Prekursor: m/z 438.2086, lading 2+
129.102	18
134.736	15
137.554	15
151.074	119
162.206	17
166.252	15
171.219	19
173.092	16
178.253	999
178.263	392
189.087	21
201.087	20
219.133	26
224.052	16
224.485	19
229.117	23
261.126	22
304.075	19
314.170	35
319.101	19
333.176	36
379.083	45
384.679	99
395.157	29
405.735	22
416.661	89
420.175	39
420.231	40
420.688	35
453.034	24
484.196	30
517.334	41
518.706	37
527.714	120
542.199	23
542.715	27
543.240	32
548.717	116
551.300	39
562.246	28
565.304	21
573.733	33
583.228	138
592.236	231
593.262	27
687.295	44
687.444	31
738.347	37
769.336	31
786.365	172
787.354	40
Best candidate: AEIDNGSVA
Assignment confidence: 0.99
Other candidates: nothing close
Modifications: none
Molecular formula: C35H58N10O16
Calculated mass: 874.4032 Da
Precursor mass error: -0.7 ppm
Share of listed intensity explained: 13%
Species: Homo sapiens
Precursor neutral mass: 874.403 Da
Order not fixed by the main ion series: A1-E2, D4-N5, G6-S7
Peaks accounted for: a2 at 173.092 | b2 at 201.087 | b3 at 314.170 | y4 at 333.176 | b5 at 543.240 | y6 at 562.246 | b7 at 687.295 | b8-NH3 at 769.336 | b8 at 786.365 | y8-NH3 at 787.354

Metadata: Biological source: Homo sapiens. Recorded for this sample: material: brain tumor tissue; clinical group: medulloblastoma; extract: HLA class I immunoprecipitation (W6/32). Proteolytic digestion was not part of the sample preparation. Note that the data were acquired on Orbitrap Fusion Lumos with CID fragmentation.